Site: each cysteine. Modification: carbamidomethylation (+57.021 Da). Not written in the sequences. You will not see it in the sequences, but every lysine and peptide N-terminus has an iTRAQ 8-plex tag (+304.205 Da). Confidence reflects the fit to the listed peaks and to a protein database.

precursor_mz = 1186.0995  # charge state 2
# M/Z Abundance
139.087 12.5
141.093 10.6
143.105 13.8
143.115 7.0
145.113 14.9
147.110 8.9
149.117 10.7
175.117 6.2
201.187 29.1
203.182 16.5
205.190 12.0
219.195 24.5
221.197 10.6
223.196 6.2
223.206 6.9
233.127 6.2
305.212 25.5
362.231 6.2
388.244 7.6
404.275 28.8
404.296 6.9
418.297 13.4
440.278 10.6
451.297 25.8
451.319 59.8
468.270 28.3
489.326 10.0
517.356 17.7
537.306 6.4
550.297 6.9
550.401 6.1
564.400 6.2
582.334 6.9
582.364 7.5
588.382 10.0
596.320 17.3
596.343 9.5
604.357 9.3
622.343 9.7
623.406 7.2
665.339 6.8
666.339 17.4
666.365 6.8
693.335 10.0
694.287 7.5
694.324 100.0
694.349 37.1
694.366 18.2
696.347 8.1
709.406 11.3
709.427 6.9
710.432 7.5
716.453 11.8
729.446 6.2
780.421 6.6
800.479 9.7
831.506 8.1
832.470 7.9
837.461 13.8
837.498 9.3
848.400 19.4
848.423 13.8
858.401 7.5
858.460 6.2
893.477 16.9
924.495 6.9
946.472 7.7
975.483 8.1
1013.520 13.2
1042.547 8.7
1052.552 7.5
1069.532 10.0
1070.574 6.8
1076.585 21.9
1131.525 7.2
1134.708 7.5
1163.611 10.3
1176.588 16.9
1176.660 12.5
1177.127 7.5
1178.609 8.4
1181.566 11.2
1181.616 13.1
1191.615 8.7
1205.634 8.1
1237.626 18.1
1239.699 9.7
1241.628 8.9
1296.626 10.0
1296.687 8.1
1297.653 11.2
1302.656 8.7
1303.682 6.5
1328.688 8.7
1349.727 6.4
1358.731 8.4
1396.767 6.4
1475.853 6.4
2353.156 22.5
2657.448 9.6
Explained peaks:
- 451.319: y(1)
- 468.270: b(1)
- 305.212: tag ion
- 1076.585: y(6)
- 837.461: b(4)
- 1181.616: b(7)
- 440.278: a(1)
- 1163.611: b(7)-H2O
- 800.479: y(4)
- 596.343: b(2)
- 1302.656: y(8)-NH3
- 1052.552: b(6)
- 582.364: y(2)
- 1177.127: p-H2O++
- 709.427: b(3)
- 924.495: b(5)
Ranked matches:
- YQLQSQENFEAFMK	90%
Modified residues: only the fixed ones
Molecular formula: C93[13C]14H163N25[15N]2O31S
Monoisotopic mass: 2370.2139 Da
Precursor error: -12.4 ppm
Matched intensity: 20%
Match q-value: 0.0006
Source protein: Fatty acid-binding protein, liver (FABP1, A0ABI7W3B5)
Residues: 7-20
Organism: Felis catus

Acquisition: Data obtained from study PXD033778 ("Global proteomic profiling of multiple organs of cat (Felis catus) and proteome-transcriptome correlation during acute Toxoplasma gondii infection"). Sample origin: Felis catus. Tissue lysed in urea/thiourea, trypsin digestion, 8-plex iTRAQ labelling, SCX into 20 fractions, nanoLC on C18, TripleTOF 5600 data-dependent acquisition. Sample details: time: 7 days post-infection. The digestion used trypsin. What were the spectra measured on? TripleTOF 5600.